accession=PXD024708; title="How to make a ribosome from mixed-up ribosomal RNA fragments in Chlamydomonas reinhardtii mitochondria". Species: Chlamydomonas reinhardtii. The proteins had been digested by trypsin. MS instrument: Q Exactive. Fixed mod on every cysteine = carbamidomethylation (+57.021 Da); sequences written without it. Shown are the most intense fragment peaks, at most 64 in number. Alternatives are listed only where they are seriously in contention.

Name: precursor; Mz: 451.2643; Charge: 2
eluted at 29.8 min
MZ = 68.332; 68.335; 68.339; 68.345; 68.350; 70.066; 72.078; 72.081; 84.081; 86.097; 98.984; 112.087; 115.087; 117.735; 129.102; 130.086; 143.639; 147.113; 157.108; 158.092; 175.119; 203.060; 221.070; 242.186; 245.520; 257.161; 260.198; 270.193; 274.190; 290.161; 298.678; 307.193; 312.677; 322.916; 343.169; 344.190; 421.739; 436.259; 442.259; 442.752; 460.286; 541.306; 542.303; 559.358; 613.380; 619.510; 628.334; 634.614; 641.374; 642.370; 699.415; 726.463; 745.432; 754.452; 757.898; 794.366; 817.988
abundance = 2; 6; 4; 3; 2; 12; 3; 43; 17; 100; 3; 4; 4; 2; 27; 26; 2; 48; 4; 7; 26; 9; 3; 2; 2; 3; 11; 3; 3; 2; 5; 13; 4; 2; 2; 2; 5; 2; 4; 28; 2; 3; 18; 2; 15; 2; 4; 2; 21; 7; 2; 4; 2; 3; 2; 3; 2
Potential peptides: {"RGEVVSVR": 0.99}
Monoisotopic mass: 900.5141 Da
Precursor mass error: -0.1 ppm
Share of listed intensity explained: 26%
Species: Chlamydomonas reinhardtii
Fragment assignments: 175.12 y1, 274.19 y2, 460.29 y4, 559.36 y5, 745.43 y7, 343.17 b3, 541.31 b5, 628.33 b6, 157.11 y1-H2O, 158.09 y1-NH3, 257.16 y2-NH3, 344.19 y3-NH3, 442.26 p-H2O 2+, 442.75 p-NH3 2+, 72.08 imm V, 112.09 imm R-NH3